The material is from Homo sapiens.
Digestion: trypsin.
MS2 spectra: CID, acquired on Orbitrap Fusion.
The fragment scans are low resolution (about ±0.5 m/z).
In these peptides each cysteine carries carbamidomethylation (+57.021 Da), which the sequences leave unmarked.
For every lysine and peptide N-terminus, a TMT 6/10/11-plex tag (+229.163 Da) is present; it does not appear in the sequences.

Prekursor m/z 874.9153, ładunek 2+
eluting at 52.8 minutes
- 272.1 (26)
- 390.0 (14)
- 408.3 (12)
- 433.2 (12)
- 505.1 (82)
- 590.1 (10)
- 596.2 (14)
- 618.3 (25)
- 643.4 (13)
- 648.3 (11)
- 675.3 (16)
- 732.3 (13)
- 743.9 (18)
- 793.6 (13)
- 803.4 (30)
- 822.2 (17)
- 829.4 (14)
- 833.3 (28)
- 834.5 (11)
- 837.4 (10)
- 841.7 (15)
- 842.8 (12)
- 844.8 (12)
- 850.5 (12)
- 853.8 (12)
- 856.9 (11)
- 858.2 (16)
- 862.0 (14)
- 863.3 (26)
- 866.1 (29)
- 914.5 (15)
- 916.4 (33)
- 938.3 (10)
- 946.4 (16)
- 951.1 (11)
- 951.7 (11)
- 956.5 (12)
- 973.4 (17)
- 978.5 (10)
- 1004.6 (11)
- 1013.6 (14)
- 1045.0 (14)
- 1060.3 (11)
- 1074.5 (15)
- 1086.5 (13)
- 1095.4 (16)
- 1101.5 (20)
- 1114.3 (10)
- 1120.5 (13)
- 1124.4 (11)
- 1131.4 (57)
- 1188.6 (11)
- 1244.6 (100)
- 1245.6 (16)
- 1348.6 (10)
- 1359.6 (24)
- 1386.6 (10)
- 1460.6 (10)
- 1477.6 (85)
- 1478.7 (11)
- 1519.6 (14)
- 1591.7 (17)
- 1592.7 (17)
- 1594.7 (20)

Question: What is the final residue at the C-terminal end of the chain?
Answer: R, that is, arginine.

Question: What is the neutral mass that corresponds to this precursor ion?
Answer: 1747.816 Da. Working: subtract the proton mass 1.00728 from the m/z, then multiply by 2.

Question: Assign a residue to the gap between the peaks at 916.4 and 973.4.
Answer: Spacing 57.0 -> glycine (G), residue mass 57.0.

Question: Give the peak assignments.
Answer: 1244.6 -> y12; 1477.6 -> b12; 505.1 -> b2; 1131.4 -> y11; 916.4 -> b7; 803.4 -> b6; 866.1 -> precursor-H2O^2; 833.3 -> y7; 272.1 -> y2; 618.3 -> b3; 1359.6 -> y13; 1101.5 -> b9; 973.4 -> b8; 946.4 -> y8; 1245.6 -> y12 iso1; 675.3 -> b4; 1074.5 -> y10; 732.3 -> b5; 1478.7 -> b12 iso1; 1188.6 -> b10; 648.3 -> y5; 1348.6 -> b11; 1460.6 -> b12-NH3

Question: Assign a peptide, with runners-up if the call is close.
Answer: CDIGGALGQSCEPR, probability 99%

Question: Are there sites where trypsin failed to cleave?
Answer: Missed sites: 0.

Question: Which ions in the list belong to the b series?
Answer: b2, b3, b4, b5, b6, b7, b8, b9, b10, b11 and b12.